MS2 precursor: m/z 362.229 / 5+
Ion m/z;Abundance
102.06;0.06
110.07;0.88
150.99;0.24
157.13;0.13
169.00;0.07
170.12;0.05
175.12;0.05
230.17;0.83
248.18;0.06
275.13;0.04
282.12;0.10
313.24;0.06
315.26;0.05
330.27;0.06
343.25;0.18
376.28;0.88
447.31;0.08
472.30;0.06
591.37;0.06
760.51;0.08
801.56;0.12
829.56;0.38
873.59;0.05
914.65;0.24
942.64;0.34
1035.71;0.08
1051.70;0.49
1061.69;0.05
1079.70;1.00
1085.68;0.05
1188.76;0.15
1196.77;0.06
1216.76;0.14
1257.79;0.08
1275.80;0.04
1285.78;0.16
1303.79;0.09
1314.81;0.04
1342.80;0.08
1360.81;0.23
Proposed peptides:
* [+229.1629]-LEK[+229.1629]IHHSGAK[+229.1629] [0.99]
Modified residues: a TMT 6/10/11-plex tag on the N-terminus, a TMT 6/10/11-plex tag on K3 and a TMT 6/10/11-plex tag on K10 | Molecular formula: C73[13C]12H142N19[15N]3O20 | Explained intensity: 85% | Bonds covered: 9 of 9 | From protein: T-complex protein 1 subunit eta (CCT7, Q99832) | Location: 278-287 | Protein's organism: Homo sapiens | Order taken from the database: none
Fragment assignments:
- E immonium, 102.06
- H immonium, 110.07
- cleaved tag, 230.17
- int. HH, 275.13
- int. HSG, 282.12
- a1, 315.26
- b1, 343.25
- y1, 376.28
- y2, 447.31
- b2, 472.30
- y4, 591.37
- a3, 801.56
- b3, 829.56
- a4, 914.65
- b4, 942.64
- a5, 1051.70
- b5-18, 1061.69
- b5, 1079.70
- a6, 1188.76
- b6, 1216.76
- a7, 1275.80
- b7-18, 1285.78
- b7, 1303.79
- b8-18, 1342.80
- b8, 1360.81

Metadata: The sample is from Homo sapiens. Conditions of this sample: strain: iPSC line with NKX2-1 GFP and SFTPC tdTomato reporters; material: iPSC-derived alveolar epithelial type 2 cells; genotype: doxycycline-inducible KRAS G12D in AAVS1; extract: whole proteome; tmt mix: doxycycline vs vehicle. Proteins were digested with trypsin. MS instrument: Q Exactive HF-X. The software merged each recognised isotope cluster into one peak at charge 1.